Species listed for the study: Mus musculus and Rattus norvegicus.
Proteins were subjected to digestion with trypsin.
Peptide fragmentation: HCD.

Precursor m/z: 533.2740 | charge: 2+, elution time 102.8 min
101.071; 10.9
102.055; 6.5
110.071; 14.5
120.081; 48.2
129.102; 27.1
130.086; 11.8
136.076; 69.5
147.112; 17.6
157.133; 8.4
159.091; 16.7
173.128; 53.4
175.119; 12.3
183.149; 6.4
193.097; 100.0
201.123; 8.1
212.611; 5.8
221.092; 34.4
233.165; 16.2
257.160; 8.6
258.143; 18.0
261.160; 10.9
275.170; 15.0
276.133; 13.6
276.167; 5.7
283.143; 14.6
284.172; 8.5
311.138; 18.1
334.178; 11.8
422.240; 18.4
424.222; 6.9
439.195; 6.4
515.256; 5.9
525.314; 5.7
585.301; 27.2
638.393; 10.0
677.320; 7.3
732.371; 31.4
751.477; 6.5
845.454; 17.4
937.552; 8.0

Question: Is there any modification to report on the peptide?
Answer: No reportable modification.

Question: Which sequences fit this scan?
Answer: GYLFYFQK
How sure: 99%
Not ruled out: nothing close

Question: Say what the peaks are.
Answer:
101.071 → imm(Q)
120.081 → imm(F)
129.102 → y1-18
130.086 → y1-17
136.076 → imm(Y)
147.112 → y1
193.097 → a2
221.092 → b2
233.165 → int. LF-28
257.160 → y2-18
258.143 → y2-17
261.160 → int. LF
275.170 → y2
276.133 → int. FQ
283.143 → int. FY-28
311.138 → int. FY
334.178 → b3
422.240 → y3
424.222 → int. YLF
439.195 → int. YFQ
585.301 → y4
732.371 → y5
845.454 → y6
Probable co-eluting peptide: SLEDSEWLIQIHK/3 at m/z 533.28, with b2 201.123, y2 284.172, y4 525.314, y5 638.393, y6 751.477, y7 937.552